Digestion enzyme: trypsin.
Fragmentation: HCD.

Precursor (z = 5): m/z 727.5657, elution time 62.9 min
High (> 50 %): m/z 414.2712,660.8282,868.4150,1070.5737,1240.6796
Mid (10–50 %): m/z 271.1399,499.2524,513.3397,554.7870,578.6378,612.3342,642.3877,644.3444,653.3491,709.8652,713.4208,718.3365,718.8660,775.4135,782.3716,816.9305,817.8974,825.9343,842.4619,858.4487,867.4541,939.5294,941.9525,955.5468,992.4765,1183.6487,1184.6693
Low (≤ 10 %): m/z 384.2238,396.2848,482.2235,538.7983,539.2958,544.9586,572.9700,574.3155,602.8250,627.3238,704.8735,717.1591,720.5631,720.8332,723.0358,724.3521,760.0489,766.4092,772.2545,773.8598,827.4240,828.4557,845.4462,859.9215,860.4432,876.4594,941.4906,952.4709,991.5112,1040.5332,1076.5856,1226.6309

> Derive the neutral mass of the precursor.
3632.792 Da, i.e. (m/z − 1.00728) × 5.

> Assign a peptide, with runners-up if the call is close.
IIRQEEGLHAGTMLTTFTAQDPDRYMQQNIR
Chance of being right: 0.99
Competing matches: none in contention

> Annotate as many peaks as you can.
mz,ion
952.4709,y7
554.7870,y8++
660.8282,y10++
718.3365,y11++
782.3716,y12++
817.8974,y13++
868.4150,y14++
941.9525,y15++
992.4765,y16++
939.5294,b8
1076.5856,b9
538.7983,b9++
574.3155,b10++
602.8250,b11++
653.3491,b12++
718.8660,b13++
775.4135,b14++
825.9343,b15++
876.4594,b16++
773.8598,y12-NH3++
644.3444,b12-H2O++
709.8652,b13-H2O++
766.4092,b14-H2O++
816.9305,b15-H2O++
867.4541,b16-H2O++
941.4906,b17-NH3++
991.5112,b18-H2O++
539.2958,b9++ M+1

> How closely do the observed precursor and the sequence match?
Calculated m/z 727.5638 implies an error of +2.6 ppm.

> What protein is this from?
Cadherin-2 (CDH2, P19022), residues 503 to 533.